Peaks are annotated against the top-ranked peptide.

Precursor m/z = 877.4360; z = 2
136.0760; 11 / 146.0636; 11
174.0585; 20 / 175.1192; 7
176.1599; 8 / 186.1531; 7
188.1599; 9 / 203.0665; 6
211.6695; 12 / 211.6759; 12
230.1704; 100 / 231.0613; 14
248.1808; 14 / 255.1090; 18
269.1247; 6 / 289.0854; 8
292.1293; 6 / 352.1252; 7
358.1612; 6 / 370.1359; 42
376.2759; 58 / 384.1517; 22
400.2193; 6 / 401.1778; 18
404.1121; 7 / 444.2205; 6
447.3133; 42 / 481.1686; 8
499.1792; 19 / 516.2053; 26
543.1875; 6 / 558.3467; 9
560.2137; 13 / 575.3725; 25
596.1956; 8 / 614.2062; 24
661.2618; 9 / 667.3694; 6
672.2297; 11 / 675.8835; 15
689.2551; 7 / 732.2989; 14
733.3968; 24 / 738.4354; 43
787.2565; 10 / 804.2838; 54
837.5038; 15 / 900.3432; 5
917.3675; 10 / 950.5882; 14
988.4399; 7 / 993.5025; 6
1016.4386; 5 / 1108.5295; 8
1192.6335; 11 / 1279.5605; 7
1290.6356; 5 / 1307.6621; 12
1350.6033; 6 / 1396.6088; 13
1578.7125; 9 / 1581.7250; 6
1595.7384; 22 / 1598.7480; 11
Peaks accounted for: immonium Y = 136.0760, a1 = 146.0636, b1 = 174.0585, int(DD-CO) = 203.0665, cleaved tag = 230.1704, int(DD) = 231.0613, b2 = 289.0854, int(YQ) = 292.1293, int(EDL) = 358.1612, y1 = 376.2759, int(DRE) = 401.1778, b3 = 404.1121, y2 = 447.3133, int(DDRE) = 516.2053, b4-NH3 = 543.1875, y3-NH3 = 558.3467, b4 = 560.2137, y3 = 575.3725, a5 = 661.2618, y9-NH3++ = 667.3694, b5-NH3 = 672.2297, y9++ = 675.8835, b5 = 689.2551, y10++ = 733.3968, y4 = 738.4354, b6-NH3 = 787.2565, b6 = 804.2838, y5 = 837.5038, b7-NH3 = 900.3432, b7 = 917.3675, y6 = 950.5882, a8 = 988.4399, b8 = 1016.4386
Candidates, best first:
  (ac)-MDDREDLVYQAK(tmt): near certain
Modified residues: acetylation on the N-terminus and a TMT 6/10/11-plex tag on K12; Calculated monoisotopic mass: 1752.8555 Da; Precursor mass error: +1.1 ppm; Intensity explained: 63%; Bond coverage: 11 of 11; Protein: 14-3-3 protein epsilon (Ywhae, P62259); Protein positions: 1-12; Residues the ladder does not order: none

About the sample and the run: The sample under study is from Mus musculus. Recorded for this sample: material: liver. Proteins were digested with trypsin. Analysis was carried out on Q Exactive HF.